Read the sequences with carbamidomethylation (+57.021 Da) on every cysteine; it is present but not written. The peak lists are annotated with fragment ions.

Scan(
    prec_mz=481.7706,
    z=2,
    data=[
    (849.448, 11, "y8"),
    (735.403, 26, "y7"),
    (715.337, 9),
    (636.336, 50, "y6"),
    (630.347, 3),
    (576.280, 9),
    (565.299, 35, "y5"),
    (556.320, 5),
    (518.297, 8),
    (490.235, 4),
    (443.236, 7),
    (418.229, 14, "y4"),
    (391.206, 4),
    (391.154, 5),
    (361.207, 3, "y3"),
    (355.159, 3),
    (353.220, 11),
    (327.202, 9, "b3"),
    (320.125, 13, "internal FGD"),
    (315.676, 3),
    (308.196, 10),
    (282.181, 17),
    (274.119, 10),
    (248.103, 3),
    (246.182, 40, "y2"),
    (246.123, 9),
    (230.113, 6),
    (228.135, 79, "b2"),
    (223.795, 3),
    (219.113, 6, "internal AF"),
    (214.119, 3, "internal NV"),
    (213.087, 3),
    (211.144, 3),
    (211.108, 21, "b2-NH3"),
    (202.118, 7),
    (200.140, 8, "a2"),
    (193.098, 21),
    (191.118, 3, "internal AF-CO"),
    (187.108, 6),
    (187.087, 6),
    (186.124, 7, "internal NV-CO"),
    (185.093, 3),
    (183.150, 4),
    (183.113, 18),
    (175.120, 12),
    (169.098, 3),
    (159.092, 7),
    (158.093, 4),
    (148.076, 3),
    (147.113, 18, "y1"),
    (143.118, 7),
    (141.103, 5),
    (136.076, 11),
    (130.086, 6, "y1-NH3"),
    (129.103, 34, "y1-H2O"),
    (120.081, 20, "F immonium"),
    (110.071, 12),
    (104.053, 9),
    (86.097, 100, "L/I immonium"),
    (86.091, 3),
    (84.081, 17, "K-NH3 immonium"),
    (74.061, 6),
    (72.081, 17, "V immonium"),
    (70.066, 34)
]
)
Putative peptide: LNVAFGDVK (0.99)
PTMs: none
Calculated mass: 961.5233 Da
Precursor error: +3.5 ppm
Bond coverage: 8 of 8
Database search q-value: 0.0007
Precursor neutral mass: 961.527 Da

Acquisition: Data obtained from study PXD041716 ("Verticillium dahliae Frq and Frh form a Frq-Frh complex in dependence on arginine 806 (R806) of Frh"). Source organism: Verticillium dahliae JR2. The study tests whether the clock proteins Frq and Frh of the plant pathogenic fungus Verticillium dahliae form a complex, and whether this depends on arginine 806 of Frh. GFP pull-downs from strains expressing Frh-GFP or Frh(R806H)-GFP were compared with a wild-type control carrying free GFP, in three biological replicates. The sample: strain: JR2; material: mycelium; medium: simulated xylem medium; time: 2 days; extract: GFP pull-down eluate. Digestion was done with trypsin. Data were collected on Q Exactive HF. Where isotope peaks gave a fragment's charge, it was converted to its singly charged m/z.